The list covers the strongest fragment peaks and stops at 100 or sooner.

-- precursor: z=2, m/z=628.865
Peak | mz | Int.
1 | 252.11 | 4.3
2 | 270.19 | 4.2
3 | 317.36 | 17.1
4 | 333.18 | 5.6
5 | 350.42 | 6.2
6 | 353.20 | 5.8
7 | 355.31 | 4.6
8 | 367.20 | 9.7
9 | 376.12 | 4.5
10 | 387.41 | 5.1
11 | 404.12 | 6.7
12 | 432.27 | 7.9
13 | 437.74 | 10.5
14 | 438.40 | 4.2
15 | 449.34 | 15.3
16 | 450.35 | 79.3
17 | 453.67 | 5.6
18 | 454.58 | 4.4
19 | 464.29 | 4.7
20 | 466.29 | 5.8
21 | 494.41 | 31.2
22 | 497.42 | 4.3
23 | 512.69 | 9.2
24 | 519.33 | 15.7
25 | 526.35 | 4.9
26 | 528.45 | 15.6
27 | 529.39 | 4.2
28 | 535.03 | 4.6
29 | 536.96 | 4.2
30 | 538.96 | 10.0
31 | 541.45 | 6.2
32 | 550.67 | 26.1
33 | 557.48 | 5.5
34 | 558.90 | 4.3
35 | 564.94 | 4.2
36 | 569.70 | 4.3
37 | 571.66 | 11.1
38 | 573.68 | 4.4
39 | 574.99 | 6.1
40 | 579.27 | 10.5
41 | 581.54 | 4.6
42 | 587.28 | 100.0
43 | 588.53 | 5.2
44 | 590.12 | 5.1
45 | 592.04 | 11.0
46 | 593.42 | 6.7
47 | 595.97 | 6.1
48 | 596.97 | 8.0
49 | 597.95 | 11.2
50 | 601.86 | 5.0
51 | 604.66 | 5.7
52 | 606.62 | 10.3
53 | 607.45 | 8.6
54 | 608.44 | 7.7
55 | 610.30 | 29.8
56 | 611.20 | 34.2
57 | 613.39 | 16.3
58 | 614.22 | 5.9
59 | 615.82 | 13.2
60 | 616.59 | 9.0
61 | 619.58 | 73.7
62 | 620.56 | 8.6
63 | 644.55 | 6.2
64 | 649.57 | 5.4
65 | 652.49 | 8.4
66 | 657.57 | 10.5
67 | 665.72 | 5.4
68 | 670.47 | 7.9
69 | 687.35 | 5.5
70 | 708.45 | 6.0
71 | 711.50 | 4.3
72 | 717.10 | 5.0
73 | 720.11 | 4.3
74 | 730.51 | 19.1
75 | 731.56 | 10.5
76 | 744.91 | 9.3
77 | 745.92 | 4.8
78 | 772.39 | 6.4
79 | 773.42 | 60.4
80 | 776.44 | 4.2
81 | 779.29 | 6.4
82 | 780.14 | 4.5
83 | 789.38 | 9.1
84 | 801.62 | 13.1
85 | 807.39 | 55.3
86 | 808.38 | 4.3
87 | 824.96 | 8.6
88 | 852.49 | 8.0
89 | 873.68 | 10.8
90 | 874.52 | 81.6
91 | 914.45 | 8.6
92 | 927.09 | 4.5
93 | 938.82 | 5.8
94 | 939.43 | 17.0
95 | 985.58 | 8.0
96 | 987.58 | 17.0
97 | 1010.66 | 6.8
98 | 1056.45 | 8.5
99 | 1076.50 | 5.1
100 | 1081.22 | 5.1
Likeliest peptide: VGIITWHPTAR[+6.0201]
Assignment confidence: 99%
Calculated mass: 1255.7133 Da
Bonds covered: 8 of 10
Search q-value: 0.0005
Protein: Coronin-1B (Coro1b, Q9WUM3)
Species: Mus musculus
Order taken from the database: G2-I3, T9-A10
Peak annotations:
270.19: b3
353.20: y3
355.31: a4
432.27: y4-18
437.74: y7^2
450.35: y4
466.29: b5-18
494.41: y8^2
538.96: b10^2
579.27: y10^2
587.28: y5
619.58: precursor-18^2
652.49: b6-18
670.47: b6
773.42: y6
789.38: b7-18
807.39: b7
808.38: b7+i
874.52: y7
987.58: y8

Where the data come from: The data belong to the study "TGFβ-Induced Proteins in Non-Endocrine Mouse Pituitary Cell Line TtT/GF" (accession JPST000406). Sample species: Mus musculus. The sample: strain: TtT/GF; material: cultured cells; silac mix: vehicle (light) and TGFβ (heavy); fraction: fraction 24. Peptides were generated by digestion with trypsin. The peptides were measured on LTQ Orbitrap. Fragment tolerance: 0.5 m/z.